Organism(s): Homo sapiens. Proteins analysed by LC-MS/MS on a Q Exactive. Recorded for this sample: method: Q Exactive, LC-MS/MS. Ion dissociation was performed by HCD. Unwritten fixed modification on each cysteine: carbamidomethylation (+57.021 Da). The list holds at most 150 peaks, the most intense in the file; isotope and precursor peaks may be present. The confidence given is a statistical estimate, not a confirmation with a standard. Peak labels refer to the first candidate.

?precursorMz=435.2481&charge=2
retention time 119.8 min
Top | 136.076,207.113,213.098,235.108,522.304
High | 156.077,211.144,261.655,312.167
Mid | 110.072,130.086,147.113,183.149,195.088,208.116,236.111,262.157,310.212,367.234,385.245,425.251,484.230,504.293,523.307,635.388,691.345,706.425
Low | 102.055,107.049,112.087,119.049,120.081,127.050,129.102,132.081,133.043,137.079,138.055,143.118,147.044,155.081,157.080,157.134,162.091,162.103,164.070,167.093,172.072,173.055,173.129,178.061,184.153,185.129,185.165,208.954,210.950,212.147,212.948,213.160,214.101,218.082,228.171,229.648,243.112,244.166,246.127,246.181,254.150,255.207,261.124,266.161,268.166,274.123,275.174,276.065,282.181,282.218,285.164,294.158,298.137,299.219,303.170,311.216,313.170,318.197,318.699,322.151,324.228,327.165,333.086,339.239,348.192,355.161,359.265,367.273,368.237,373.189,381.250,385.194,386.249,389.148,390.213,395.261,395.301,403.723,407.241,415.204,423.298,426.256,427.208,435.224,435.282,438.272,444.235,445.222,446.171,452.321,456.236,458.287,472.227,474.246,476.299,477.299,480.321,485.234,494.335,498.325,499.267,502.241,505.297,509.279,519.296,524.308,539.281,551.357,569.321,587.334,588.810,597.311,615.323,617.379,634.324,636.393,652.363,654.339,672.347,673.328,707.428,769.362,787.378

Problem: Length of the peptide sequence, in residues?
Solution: 8 residues.

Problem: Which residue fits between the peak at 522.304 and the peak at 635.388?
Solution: The spacing comes out at 113.084. That corresponds to leucine or isoleucine (L/I), residue mass 113.084.

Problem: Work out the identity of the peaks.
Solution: 110.072 [imm(H)] | 136.076 [imm(Y)] | 137.079 [imm(Y) M+1] | 156.077 [y1] | 157.080 [y1 M+1] | 157.134 [internal AL-CO] | 183.149 [internal LP-CO] | 184.153 [internal LP-CO M+1] | 185.129 [internal AL] | 185.165 [internal LV-CO] | 195.088 [y2-H2O] | 207.113 [a2] | 208.116 [a2 M+1] | 211.144 [internal LP] | 212.147 [internal LP M+1] | 213.098 [y2] | 213.160 [internal LV] | 214.101 [y2 M+1] | 235.108 [b2] | 236.111 [b2 M+1] | 261.655 [y5++] | 262.157 [y5++ M+1] | 282.181 [internal ALP] | 294.158 [y3-H2O] | 310.212 [internal PLV] | 311.216 [internal PLV M+1] | 312.167 [y3] | 313.170 [y3 M+1] | 318.197 [y6++] | 318.699 [y6++ M+1] | 324.228 [internal LPL] | 348.192 [b3] | 367.234 [internal PLVG] | 368.237 [internal PLVG M+1] | 407.241 [y4-H2O] | 423.298 [internal LPLV] | 425.251 [y4] | 426.256 [y4 M+1] | 522.304 [y5] | 523.307 [y5 M+1] | 524.308 [y5 M+2] | 635.388 [y6] | 636.393 [y6 M+1] | 706.425 [y7] | 707.428 [y7 M+1]

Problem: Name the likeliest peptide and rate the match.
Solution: YALPLVGH (high, 99%)

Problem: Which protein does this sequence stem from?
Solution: Protein disulfide-isomerase A4 (PDIA4, P13667), residues 392 to 399.

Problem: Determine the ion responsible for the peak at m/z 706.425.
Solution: The ion y7 gives the peak at m/z 706.425; it corresponds to the last 7 residues (ALPLVGH), charge 1+.